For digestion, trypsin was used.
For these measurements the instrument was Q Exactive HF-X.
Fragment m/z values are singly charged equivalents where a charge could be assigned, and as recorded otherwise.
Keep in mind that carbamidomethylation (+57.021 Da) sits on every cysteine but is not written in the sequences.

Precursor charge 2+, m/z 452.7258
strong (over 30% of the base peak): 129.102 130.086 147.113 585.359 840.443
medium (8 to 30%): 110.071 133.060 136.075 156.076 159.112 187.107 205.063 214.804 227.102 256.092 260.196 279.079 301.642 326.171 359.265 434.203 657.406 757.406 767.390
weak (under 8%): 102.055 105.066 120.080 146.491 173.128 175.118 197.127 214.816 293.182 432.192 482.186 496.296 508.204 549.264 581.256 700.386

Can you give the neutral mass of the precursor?
That works out to 903.437 Da: (m/z − 1.00728) × 2.

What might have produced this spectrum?
1. M[+15.9949]GDPEVLK, 99%

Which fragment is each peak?
imm(E) 102.055; y1-H2O+ 129.102; y1-NH3+ 130.086; y1+ 147.113; b2+ 205.063; b3-CH4SO+ 256.092; y2+ 260.196; y5++ 293.182; internal PEV 326.171; y3+ 359.265; b5-CH4SO+ 482.186; b6-CH4SO+ 581.256; y5+ 585.359; y6+ 700.386; y7+ 757.406